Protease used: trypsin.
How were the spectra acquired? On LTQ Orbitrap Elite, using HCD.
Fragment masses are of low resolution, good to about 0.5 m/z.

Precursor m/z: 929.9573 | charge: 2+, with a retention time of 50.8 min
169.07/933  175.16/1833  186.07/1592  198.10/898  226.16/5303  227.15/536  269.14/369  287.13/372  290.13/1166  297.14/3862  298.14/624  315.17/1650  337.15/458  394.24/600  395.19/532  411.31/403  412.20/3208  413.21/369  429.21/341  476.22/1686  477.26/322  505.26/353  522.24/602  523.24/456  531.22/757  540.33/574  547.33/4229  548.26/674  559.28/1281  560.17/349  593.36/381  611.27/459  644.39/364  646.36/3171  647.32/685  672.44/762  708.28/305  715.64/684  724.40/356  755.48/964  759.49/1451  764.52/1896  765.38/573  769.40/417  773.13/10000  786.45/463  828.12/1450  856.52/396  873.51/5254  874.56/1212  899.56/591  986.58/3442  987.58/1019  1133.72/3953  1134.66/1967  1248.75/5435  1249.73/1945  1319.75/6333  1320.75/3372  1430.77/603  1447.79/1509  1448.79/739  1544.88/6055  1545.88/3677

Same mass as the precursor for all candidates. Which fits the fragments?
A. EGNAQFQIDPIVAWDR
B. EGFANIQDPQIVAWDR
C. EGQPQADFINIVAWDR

C; EGQPQADFINIVAWDR. Matching b and y ions: 8 for A, 6 for B and 19 for C.

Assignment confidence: very strong, 99%
Peak assignments: b2-H2O+ at 169.07 | y1+ at 175.16 | a3+ at 287.13 | y2+ at 290.13 | b3-H2O+ at 297.14 | b3+ at 315.17 | b4-H2O+ at 394.24 | b4+ at 412.20 | b4+ isotope at 413.21 | y3+ at 476.22 | y3+ isotope at 477.26 | b5-H2O+ at 522.24 | b5+ at 540.33 | y4+ at 547.33 | y4+ isotope at 548.26 | b6-H2O+ at 593.36 | b6+ at 611.27 | y5+ at 646.36 | y5+ isotope at 647.32 | b7-H2O+ at 708.28 | y12++ at 724.40 | y6+ at 759.49 | y13++ at 773.13 | y14-H2O++ at 828.12 | y7+ at 873.51 | y7+ isotope at 874.56 | y8+ at 986.58 | y8+ isotope at 987.58 | y9+ at 1133.72 | y9+ isotope at 1134.66 | y10+ at 1248.75 | y10+ isotope at 1249.73 | y11+ at 1319.75 | y11+ isotope at 1320.75 | y12-NH3+ at 1430.77 | y12+ at 1447.79 | y12+ isotope at 1448.79 | y13+ at 1544.88 | y13+ isotope at 1545.88